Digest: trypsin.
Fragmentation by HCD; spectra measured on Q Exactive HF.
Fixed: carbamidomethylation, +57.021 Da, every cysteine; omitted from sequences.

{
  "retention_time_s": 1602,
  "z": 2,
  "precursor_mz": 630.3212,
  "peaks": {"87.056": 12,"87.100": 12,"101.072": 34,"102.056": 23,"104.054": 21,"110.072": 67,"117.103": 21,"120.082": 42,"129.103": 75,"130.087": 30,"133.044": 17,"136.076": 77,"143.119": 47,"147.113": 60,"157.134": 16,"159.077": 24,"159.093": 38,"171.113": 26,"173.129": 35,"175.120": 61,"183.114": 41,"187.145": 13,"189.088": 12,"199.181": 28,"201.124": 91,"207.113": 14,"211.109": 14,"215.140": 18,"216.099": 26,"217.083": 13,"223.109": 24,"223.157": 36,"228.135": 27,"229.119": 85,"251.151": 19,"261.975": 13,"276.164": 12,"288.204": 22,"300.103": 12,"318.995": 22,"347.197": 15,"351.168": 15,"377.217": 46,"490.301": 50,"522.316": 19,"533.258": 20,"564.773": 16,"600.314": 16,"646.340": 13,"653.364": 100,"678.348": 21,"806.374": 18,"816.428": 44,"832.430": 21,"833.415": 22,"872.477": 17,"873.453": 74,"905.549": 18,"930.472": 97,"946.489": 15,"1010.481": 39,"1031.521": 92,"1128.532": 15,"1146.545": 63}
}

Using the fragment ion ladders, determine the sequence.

A neutral mass of 1258.628 Da follows from the precursor at m/z 630.3212 with charge 2+.

The y ladder begins at 19.018 (water plus a proton) and is read from the C-terminus:
y1 175.120: +156.102 = R
y2 276.164: +101.044 = T
y3 377.217: +101.053 = T
y4 490.301: +113.084 = L/I
y5 653.364: +163.063 = Y
y6 816.428: +163.064 = Y
y7 873.453: +57.025 = G
y8 930.472: +57.019 = G
y9 1031.521: +101.049 = T
y10 1146.545: +115.024 = D
Gap from the last y ion to MH+: 113.09 = L/I

The peptide that matches is LDTGGYYITTR, with a calculated mass of 1258.619 Da. Caveat: nothing in these steps tells L from I.

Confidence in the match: confident
Ion assignments: 136.076 immonium Y; 159.077 int(TG); 175.120 y1; 187.145 int(IT-CO); 189.088 int(DT-CO); 201.124 a2; 211.109 b2-H2O; 215.140 int(IT); 216.099 int(TGG); 217.083 int(DT); 229.119 b2; 276.164 y2; 377.217 y3; 490.301 y4; 564.773 y10-H2O++; 653.364 y5; 816.428 y6; 873.453 y7; 930.472 y8; 1031.521 y9; 1128.532 y10-H2O; 1146.545 y10
Probable second peptide in the scan: VAWVSHDSTVCLADAEK (3+, m/z 629.97): 147.113 y1; 171.113 b2; 347.197 y3; 533.258 y5; 646.340 y6; 806.374 y7